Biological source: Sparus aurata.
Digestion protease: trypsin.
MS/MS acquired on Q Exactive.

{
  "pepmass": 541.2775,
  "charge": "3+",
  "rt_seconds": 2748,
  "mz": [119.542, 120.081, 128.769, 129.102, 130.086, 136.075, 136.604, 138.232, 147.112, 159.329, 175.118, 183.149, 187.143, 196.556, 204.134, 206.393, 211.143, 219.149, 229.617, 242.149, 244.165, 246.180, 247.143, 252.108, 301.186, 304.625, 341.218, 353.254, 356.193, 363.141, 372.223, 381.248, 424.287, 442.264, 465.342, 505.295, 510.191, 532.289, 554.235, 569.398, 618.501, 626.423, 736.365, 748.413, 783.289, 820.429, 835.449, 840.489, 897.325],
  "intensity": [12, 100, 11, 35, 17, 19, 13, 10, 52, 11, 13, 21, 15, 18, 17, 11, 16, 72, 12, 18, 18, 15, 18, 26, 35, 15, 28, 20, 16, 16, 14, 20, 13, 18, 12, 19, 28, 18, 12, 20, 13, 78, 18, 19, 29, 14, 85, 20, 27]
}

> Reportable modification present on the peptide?
Modifications to report: none.

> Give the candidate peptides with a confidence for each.
HNEETGDNVGPLIVK, 0.99

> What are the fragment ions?
y6+ at 626.423, y1+ at 147.112, y1-H2O+ at 129.102, b7+ at 783.289, b4+ at 510.191, b8+ at 897.325, b2+ at 252.108, int(GPLI) at 381.248, y5+ at 569.398, y1-NH3+ at 130.086, b3-H2O+ at 363.141, y2+ at 246.180

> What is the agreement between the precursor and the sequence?
The deviation from the calculated m/z of 541.2775 is 0.0 ppm.

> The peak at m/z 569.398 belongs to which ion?
m/z 569.398 is assigned as y5+, that is, the last 5 residues (PLIVK), charge 1+.

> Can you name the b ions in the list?
b2, b4, b7 and b8.